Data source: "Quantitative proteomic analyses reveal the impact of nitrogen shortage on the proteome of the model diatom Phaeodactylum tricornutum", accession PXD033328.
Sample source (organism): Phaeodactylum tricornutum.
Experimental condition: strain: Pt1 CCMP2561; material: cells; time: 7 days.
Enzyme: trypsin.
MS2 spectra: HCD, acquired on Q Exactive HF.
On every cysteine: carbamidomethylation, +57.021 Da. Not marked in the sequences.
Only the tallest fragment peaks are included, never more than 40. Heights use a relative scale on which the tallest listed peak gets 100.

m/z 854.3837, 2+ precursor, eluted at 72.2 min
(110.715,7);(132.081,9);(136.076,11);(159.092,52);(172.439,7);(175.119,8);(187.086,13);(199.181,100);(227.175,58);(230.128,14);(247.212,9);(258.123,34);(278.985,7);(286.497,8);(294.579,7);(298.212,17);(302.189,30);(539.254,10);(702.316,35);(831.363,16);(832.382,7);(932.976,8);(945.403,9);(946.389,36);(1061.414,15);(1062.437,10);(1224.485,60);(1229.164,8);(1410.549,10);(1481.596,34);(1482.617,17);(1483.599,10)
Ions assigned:
Y immonium: 136.08
W immonium: 159.09
y1: 175.12
a2: 199.18
b2: 227.18
int AW-CO: 230.13
int AW: 258.12
b3: 298.21
y5: 539.25
y6: 702.32
y7: 831.36
y8: 946.39
y9: 1061.41
y10: 1224.49
y11: 1410.55
y12: 1481.60
Interpretation: LIAWYDN[Deamidated]EYGYSGR
P(correct): 0.99
Theoretical neutral mass: 1706.7577 Da
Mass error: -2.8 ppm
Explained intensity: 75%
Bonds covered: 9 of 13
Protein match: Glyceraldehyde-3-phosphate dehydrogenase (GapC1, Q9M7R4)
Protein's organism: Phaeodactylum tricornutum
Measured neutral mass: 1706.753 Da
Residues the ladder does not order: G10-G13